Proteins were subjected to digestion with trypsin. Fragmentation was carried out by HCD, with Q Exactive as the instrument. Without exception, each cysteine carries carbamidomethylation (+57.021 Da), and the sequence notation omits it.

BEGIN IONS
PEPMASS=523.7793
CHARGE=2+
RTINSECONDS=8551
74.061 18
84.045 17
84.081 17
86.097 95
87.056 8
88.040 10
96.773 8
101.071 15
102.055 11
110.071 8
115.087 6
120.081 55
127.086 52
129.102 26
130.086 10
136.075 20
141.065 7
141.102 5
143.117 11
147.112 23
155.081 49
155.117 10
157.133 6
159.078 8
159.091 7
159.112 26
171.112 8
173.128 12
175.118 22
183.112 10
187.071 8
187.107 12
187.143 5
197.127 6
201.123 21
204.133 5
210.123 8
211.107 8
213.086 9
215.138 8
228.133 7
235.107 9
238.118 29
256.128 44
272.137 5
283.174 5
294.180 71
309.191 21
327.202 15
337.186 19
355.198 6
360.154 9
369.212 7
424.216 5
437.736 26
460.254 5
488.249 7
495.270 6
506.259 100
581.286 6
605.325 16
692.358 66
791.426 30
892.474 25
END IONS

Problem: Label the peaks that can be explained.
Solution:
- y1 +K, 147.112
- y2 +F, 294.180
- y4 +PD, 506.259
- y5 +V, 605.325
- y6 +S, 692.358
- y7 +V, 791.426
- y8 +T, 892.474
- y9^2+ +P, 495.270
- b2 +GP, 155.081
- b3 +T, 256.128
- b4 +V, 355.198
- y1-H2O, 129.102
- y1-NH3, 130.086
- y4-H2O, 488.249
- y8-H2O^2+, 437.736
- b3-H2O, 238.118
- b4-H2O, 337.186
- b5-H2O, 424.216
- a2, 127.086
- a3, 228.133
- a4, 327.202
- int. VS-CO, 159.112
- int. TV-CO, 173.128
- int. TV-H2O, 183.112
- int. VS, 187.107
- int. VP, 197.127
- int. TV, 201.123
- int. PD, 213.086
- int. PDF, 360.154
- T immonium, 74.061
- K-NH3 immonium, 84.081
- D immonium, 88.040
- F immonium, 120.081

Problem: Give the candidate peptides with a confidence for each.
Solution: GPTVSVPDFK
Certainty: 99%

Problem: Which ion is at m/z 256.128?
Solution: m/z 256.128, ion b3, the first 3 residues (GPT), charge 1+.